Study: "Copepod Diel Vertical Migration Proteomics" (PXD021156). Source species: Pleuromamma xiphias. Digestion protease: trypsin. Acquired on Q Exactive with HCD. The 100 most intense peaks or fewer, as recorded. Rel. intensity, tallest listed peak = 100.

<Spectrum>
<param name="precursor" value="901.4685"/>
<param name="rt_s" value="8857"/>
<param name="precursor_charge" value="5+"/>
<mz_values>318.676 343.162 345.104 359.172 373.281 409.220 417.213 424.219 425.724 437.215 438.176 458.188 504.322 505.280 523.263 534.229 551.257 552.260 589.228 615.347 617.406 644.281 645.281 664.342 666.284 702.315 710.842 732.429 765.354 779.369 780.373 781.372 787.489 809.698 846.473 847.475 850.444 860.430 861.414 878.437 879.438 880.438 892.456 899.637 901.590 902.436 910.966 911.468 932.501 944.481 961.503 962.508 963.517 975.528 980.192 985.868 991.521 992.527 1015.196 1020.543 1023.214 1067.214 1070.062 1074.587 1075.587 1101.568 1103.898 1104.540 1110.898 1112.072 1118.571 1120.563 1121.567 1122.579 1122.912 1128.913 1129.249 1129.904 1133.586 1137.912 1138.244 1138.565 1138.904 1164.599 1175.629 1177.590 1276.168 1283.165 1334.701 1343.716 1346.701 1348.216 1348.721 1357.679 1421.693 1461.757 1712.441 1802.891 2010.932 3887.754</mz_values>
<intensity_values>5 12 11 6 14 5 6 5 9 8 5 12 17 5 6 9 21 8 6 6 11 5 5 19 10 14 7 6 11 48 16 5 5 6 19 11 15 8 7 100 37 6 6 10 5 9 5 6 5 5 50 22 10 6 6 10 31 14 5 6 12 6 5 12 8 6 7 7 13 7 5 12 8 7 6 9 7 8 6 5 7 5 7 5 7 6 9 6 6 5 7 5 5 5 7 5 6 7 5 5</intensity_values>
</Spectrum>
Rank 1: no confident match
Observed mass: 4502.306 Da